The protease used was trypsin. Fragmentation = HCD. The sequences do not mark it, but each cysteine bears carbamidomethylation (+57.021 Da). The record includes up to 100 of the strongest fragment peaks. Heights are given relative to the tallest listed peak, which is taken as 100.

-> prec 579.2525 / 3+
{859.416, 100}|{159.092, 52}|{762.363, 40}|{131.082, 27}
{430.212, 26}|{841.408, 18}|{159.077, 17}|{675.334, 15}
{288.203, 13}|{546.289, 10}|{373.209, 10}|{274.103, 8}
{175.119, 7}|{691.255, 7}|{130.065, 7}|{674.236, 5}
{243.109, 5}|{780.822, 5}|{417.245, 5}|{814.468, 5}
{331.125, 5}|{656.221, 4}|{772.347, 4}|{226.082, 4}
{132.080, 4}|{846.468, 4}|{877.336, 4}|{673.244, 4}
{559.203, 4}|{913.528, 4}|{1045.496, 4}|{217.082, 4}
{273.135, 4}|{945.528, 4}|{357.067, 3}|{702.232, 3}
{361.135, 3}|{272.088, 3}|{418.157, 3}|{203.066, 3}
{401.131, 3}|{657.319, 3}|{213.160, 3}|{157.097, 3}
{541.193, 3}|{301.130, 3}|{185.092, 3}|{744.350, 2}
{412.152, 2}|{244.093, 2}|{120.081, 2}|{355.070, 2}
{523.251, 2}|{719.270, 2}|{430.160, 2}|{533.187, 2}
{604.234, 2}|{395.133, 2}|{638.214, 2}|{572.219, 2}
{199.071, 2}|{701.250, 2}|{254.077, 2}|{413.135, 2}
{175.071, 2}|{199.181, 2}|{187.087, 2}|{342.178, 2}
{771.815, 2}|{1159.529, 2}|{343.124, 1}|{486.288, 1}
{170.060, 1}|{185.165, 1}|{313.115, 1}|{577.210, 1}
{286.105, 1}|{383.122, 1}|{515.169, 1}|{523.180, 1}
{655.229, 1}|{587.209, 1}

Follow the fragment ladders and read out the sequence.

With a charge of 3+, the precursor at m/z 579.2525 amounts to 1734.736 Da as a neutral molecule.

y series, C-terminal residue first, counted from water plus a proton (19.018):
y1 175.119: +156.101 = R
y2 288.203: +113.084 = L/I
y3 417.245: +129.042 = E
y4 546.289: +129.044 = E
y5 675.334: +129.045 = E
y6 762.363: +87.029 = S
y7 859.416: +97.053 = P
y8 1045.496: +186.080 = W
y9 1159.529: +114.033 = N
Last y ion to whole peptide (MH+): 576.21 = a stretch of undetermined residues

For the b series, read from the N-terminus and start from a proton (1.007):
b2 159.077: +158.070 = a gap that fits A + S, or G + T (order open)
b3 274.103: +115.026 = D
b4 361.135: +87.032 = S
b6 577.210: +216.075 = a gap that fits D + T, or E + S (order open)
b7 691.255: +114.045 = N
b8 877.336: +186.081 = W

These singly charged ions give only part of the sequence: <158.070>DS<216.075>NWPSEEELR. L = Leu or Ile.

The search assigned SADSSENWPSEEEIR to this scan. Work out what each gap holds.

- SA: calculated 158.069, observed 158.070
- SE: calculated 216.075, observed 216.075
Whole peptide: calculated 1734.733 Da, measured 1734.736.

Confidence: 0.99
Peak annotations:
131.082	a2
157.097	internal PS-CO
159.077	b2
159.092	imm(W)
175.071	internal SS
175.119	y1
185.092	internal PS
199.071	internal SE-H2O
203.066	internal DS
217.082	internal SE
226.082	internal EN-H2O
244.093	internal EN
273.135	internal NW-CO
274.103	b3
288.203	y2
301.130	internal NW
313.115	internal SEN-H2O
331.125	internal SEN
343.124	b4-H2O
361.135	b4
417.245	y3
418.157	internal SSEN
430.160	b5-H2O
430.212	y7(2+)
523.251	y8(2+)
546.289	y4
559.203	b6-H2O
572.219	internal PSEEE
577.210	b6
657.319	y5-H2O
673.244	b7-H2O
675.334	y5
691.255	b7
744.350	y6-H2O
762.363	y6
780.822	y13-NH3(2+)
841.408	y7-H2O
859.416	y7
877.336	b8
1045.496	y8
1159.529	y9